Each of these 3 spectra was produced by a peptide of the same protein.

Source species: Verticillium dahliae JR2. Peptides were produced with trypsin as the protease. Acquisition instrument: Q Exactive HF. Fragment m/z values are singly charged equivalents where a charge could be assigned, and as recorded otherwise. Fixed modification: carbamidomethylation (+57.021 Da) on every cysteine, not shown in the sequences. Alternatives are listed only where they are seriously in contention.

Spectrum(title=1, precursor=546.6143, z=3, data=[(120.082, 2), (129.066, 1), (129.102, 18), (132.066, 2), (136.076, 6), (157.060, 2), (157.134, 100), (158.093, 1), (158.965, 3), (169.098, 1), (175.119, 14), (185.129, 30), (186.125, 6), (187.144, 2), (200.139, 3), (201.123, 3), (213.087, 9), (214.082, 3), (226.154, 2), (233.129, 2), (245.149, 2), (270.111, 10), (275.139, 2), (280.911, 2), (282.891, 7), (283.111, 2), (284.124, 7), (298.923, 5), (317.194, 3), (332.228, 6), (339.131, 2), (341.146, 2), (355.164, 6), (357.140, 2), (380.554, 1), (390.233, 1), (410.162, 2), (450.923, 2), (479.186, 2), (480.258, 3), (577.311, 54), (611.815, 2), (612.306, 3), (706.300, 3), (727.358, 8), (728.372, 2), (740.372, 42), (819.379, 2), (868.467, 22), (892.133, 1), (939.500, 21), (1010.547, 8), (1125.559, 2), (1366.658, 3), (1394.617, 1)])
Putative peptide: ALSSGPDAAKYPYAAR
Probability correct: 0.99
Peak assignments: 136.076 [immonium Y], 157.134 [a2], 158.093 [y1-NH3], 175.119 [y1], 185.129 [b2], 200.139 [internal AK], 201.123 [internal LS], 213.087 [internal PD], 270.111 [internal GPD], 284.124 [internal PDA], 317.194 [y3], 341.146 [internal GPDA], 355.164 [internal PDAA], 357.140 [internal SGPD], 480.258 [y4], 577.311 [y5], 611.815 [y11++], 727.358 [y14++], 740.372 [y6], 868.467 [y7], 939.500 [y8], 1010.547 [y9], 1125.559 [y10]

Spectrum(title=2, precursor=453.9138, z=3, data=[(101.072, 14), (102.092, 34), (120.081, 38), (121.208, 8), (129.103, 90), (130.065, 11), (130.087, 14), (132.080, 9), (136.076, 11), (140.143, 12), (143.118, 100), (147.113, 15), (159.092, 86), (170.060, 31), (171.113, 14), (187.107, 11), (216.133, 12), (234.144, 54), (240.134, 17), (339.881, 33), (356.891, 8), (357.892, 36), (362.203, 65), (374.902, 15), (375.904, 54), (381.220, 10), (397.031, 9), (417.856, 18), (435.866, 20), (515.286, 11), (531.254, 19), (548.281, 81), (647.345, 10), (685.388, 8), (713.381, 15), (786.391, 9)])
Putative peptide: GIEKDGLVWGASK
Probability correct: 0.99
Peak assignments: 129.103 [y1-H2O], 130.087 [y1-NH3], 143.118 [a2], 147.113 [y1], 159.092 [immonium W], 171.113 [b2], 216.133 [y2-H2O], 234.144 [y2], 362.203 [y4], 531.254 [y5-NH3], 548.281 [y5], 647.345 [y6], 685.388 [a7], 713.381 [b7]

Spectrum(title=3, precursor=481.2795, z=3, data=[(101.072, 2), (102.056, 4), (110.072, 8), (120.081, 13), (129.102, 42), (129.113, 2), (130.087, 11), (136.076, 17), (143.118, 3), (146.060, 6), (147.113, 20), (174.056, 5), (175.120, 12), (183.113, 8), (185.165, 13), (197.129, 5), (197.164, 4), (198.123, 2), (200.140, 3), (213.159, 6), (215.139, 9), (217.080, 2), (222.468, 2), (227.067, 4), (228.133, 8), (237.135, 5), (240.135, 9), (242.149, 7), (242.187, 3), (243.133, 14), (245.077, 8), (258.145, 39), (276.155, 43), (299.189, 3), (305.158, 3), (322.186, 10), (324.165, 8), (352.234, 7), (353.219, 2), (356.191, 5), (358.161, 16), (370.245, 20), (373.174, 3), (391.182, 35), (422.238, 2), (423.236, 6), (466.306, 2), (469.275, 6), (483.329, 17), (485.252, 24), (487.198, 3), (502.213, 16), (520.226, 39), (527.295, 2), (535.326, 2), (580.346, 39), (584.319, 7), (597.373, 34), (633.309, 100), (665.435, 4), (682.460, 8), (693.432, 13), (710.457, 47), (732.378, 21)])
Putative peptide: KLQINLVIEDEK
Probability correct: 0.99
Peak assignments: 101.072 [immonium Q], 102.056 [immonium E], 129.102 [y1-H2O], 130.087 [y1-NH3], 147.113 [y1], 185.165 [internal LV-CO], 200.140 [internal IN-CO], 213.159 [internal LV], 215.139 [internal IE-CO], 217.080 [internal ED-CO], 227.067 [internal ED-H2O], 228.133 [internal IN], 242.149 [internal LQ], 242.187 [b2], 243.133 [internal IE], 245.077 [internal ED], 258.145 [y2-H2O], 276.155 [y2], 299.189 [b5++], 352.234 [b3-H2O], 353.219 [b3-NH3], 356.191 [internal QIN], 358.161 [internal IED], 370.245 [b3], 373.174 [y3-H2O], 391.182 [y3], 423.236 [y7++], 466.306 [b4-NH3], 469.275 [internal LQIN], 483.329 [b4], 502.213 [y4-H2O], 520.226 [y4], 580.346 [b5-NH3], 597.373 [b5], 633.309 [y5], 682.460 [a6], 693.432 [b6-NH3], 710.457 [b6], 732.378 [y6]

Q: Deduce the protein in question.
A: Elongation factor 1-beta (BJF96_g4821, A0A2J8CWZ0).

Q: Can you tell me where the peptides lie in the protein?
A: ALSSGPDAAKYPYAAR (40-55), GIEKDGLVWGASK (168-180), KLQINLVIEDEK (190-201).

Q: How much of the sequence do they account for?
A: 41 of 229 residues (18%).